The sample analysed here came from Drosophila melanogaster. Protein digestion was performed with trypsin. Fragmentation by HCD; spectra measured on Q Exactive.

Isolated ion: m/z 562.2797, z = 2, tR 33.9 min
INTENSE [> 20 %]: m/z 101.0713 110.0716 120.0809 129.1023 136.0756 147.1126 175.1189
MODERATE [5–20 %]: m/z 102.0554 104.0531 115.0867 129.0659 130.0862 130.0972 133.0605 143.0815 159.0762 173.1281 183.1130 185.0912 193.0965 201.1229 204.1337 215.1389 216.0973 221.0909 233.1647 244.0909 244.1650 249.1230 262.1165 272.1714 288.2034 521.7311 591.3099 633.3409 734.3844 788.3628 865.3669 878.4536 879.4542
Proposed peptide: FNQTGQMLGK - 99%
Mods: none
Chemical formula: C48H78N14O15S
Calculated mass: 1122.5492 Da
Share of listed intensity explained: 42%
Bond coverage: 5 of 9
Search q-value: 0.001
Protein match: C11.1, isoform A (c11.1, Q9W350)
Protein positions: 1042-1051
Organism: Drosophila melanogaster
Measured neutral mass: 1122.545 Da
Annotated peaks: y1 (147.1126), y2 (204.1337), y6 (633.3409), y7 (734.3844), b2 (262.1165), y1-H2O (129.1023), y1-NH3 (130.0862), imm Q (101.0713), imm M (104.0531), imm F (120.0809)